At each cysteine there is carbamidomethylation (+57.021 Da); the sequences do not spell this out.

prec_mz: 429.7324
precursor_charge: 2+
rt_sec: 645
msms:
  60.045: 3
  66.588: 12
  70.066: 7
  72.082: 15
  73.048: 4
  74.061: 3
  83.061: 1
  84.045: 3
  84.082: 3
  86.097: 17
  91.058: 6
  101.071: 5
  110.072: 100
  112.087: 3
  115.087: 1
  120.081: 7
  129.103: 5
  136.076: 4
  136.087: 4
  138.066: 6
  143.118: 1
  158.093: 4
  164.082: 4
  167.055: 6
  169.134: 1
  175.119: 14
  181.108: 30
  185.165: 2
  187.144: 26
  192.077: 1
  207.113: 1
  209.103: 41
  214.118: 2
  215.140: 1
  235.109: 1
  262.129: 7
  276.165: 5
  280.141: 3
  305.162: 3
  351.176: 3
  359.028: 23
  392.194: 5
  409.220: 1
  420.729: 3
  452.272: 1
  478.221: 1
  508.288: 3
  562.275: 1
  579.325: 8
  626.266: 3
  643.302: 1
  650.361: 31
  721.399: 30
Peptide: HAAAVSFR (99%)
Intensity explained: 66%
Protein: Outer membrane protein beta-barrel domain-containing protein (MXAN_7032, Q1CWS8)
Peak labels: 175.12 -> y1, 409.22 -> y3, 508.29 -> y4, 579.33 -> y5, 650.36 -> y6, 721.40 -> y7, 209.10 -> b2, 280.14 -> b3, 351.18 -> b4, 158.09 -> y1-17, 305.16 -> y2-17, 392.19 -> y3-17, 262.13 -> b3-18, 181.11 -> a2, 420.73 -> prec-18^2, 207.11 -> internal SF-28, 214.12 -> internal AAA, 235.11 -> internal SF, 60.05 -> Imm-S, 72.08 -> Imm-V, 110.07 -> Imm-H, 112.09 -> Imm-R-17, 120.08 -> Imm-F

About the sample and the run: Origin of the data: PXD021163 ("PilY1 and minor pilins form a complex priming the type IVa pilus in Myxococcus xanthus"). Organism(s): Myxococcus xanthus DK 1622. The peptides come from proteins digested with trypsin. The instrument in this experiment was Q Exactive.